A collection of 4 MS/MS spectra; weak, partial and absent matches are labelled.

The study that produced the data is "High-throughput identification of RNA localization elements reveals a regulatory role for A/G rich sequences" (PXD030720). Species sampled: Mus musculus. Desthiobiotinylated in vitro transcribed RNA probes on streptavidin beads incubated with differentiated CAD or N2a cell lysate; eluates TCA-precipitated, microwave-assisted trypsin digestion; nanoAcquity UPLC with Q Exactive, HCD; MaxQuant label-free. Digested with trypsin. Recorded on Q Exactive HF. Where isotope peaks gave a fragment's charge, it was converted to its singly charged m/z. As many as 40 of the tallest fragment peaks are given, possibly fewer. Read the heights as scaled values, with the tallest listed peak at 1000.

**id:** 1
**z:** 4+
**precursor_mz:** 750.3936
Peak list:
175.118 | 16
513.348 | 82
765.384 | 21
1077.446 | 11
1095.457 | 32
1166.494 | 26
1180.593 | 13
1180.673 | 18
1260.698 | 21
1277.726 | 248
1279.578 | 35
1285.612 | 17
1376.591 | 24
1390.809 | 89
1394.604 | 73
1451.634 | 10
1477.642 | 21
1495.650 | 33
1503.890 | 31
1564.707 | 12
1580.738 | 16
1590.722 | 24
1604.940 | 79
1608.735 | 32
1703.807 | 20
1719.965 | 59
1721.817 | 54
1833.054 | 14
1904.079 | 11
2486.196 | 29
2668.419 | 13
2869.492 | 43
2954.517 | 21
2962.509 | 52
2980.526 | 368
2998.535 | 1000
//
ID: EGNASGVSLLEALDTILPPTRPTDKPLR with a calcium ion in place of two protons (+37.947 Da) (unlocalised), 40% / other, 60%
Annotation:
- 175.118: y1
- 513.348: y4
- 1077.446: b11-H2O
- 1095.457: b11
- 1166.494: b12
- 1180.673: y10
- 1260.698: y11-NH3
- 1277.726: y11
- 1279.578: b13
- 1376.591: b14-H2O
- 1390.809: y12
- 1394.604: b14
- 1477.642: b15-H2O
- 1495.650: b15
- 1503.890: y13
- 1580.738: a16
- 1590.722: b16-H2O
- 1604.940: y14
- 1608.735: b16
- 1703.807: b17-H2O
- 1719.965: y15
- 1721.817: b17
- 1833.054: y16
- 1904.079: y17
- 2486.196: b24
- 2869.492: y27
- 2998.535: precursor

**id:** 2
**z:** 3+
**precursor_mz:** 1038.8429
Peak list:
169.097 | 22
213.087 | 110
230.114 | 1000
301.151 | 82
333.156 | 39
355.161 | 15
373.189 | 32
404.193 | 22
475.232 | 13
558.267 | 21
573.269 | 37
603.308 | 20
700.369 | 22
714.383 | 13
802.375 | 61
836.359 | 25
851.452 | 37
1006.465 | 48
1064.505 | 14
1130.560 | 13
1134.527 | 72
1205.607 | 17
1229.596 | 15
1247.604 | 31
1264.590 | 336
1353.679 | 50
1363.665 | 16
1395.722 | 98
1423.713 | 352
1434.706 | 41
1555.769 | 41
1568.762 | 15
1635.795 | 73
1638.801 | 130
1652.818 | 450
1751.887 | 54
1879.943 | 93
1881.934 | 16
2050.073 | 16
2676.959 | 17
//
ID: FGQAATMEGIGAIGGTPPAFNRPAPGAEFAPN, 90%
Species: Mus musculus; Order taken from the database: F1-Q3, T6-E8, G9-I10, G11-A12, G14-T16, P18-A24, G26-F29, P31-N32
Annotation:
- 169.097: int PA
- 213.087: y2-NH3
- 230.114: y2
- 301.151: y3
- 333.156: b3
- 355.161: int PGAE
- 404.193: b4
- 475.232: b5
- 558.267: b6-H2O
- 573.269: int PGAEFA
- 802.375: y8
- 836.359: b8
- 1006.465: b10
- 1134.527: b12
- 1205.607: b25++
- 1229.596: b13-H2O
- 1247.604: b13
- 1434.706: b30-NH3++
- 1555.769: y15
- 1635.795: y16-NH3
- 1638.801: b18-H2O
- 1652.818: y16

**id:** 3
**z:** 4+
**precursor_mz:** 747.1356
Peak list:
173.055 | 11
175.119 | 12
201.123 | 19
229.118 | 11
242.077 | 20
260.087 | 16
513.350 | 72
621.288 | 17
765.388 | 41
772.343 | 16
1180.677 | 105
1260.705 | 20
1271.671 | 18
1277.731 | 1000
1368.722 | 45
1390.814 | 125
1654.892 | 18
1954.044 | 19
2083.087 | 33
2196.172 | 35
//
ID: DGSASGTTLLEALDC[Trioxidation]ILPPTRPTDKPLR, 40% / other, 60%
Annotation:
- 173.055: b2
- 175.119: y1
- 201.123: int LD-CO
- 229.118: int LD
- 242.077: b3-H2O
- 260.087: b3
- 513.350: y4
- 772.343: b9-H2O
- 1180.677: y10
- 1260.705: y11-NH3
- 1277.731: y11
- 1390.814: y12
- 1654.892: y14
- 1954.044: y17
- 2083.087: y18
- 2196.172: y19

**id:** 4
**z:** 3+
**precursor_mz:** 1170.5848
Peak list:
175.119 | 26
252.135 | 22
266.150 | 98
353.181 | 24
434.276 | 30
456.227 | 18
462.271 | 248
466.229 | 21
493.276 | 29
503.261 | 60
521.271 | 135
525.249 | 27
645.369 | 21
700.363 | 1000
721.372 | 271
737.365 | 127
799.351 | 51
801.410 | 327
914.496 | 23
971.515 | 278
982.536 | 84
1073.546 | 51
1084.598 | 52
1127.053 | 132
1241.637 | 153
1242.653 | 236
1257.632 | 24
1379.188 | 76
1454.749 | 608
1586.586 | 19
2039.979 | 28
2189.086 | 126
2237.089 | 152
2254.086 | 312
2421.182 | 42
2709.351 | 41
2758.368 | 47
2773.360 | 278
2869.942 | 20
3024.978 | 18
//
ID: GAMPPAPVPPGTPAPPGPATMM[Oxidation]LDGTLGLTPPTTER, 25% / GAMPPAPVPPGTPAPPGPATM[Oxidation]MLDGTLGLTPPTTER, 15% / other, 60%
The fragments leave the site open.
Annotation (best match):
- 175.119: y1
- 252.135: int PPG
- 266.150: int PPA
- 353.181: int PPGT
- 462.271: int PPAPV
- 521.271: int PPGTPA
- 525.249: b6
- 700.363: y6
- 721.372: b8
- 801.410: y7
- 914.496: y8
- 971.515: y9
- 1073.546: b12
- 1084.598: y10
- 1241.637: b14
- 2039.979: b22
- 2709.351: b29